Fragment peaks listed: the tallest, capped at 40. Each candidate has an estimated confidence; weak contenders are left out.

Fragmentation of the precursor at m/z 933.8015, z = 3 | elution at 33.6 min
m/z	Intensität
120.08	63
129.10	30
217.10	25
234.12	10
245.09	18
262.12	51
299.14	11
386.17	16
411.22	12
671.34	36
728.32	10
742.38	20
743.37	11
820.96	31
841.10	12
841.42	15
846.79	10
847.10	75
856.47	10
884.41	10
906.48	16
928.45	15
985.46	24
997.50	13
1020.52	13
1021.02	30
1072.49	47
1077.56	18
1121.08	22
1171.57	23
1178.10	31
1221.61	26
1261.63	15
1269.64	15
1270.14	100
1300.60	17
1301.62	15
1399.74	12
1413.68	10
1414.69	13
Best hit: FNPSNSINDGVIKLEVSGGEAPYTYK (highly likely)
Mass error: +2.3 ppm
Backbone bonds with an ion: 11 of 25
Protein match: Amino acid carrier protein (Celly_0537, F0RA43)
Residues: 28-53
Species: Cellulophaga lytica
Measured neutral mass: 2798.383 Da
Stretches of unproven order: F1-N2, P3-I7, N8-K13, G19-E20, P22-Y23, T24-K26
What each peak is:
* 411.22 = y3
* 671.34 = y5
* 742.38 = y6
* 928.45 = y8
* 985.46 = y9
* 1072.49 = y10
* 1171.57 = y11
* 1300.60 = y12
* 1413.68 = y13
* 1020.52 = y19++
* 1269.64 = y24++
* 262.12 = b2
* 129.10 = y1-H2O
* 245.09 = b2-NH3
* 234.12 = a2
* 299.14 = NPS internal
* 386.17 = PSNS internal
* 120.08 = immonium F
* 1021.02 = y19++ isotope
* 1414.69 = y13 isotope

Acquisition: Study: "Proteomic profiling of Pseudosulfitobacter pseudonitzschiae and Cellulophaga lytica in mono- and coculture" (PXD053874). Species listed for the study: Cellulophaga lytica and Pseudosulfitobacter pseudonitzschiae. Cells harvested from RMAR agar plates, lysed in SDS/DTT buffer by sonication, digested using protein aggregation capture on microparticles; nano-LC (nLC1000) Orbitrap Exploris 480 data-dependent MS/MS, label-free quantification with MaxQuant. Sample details: material: cells from agar colonies; medium: RMAR agar (1.2% agar). Digestion was done with trypsin. MS2 spectra: HCD, acquired on Orbitrap Exploris 480.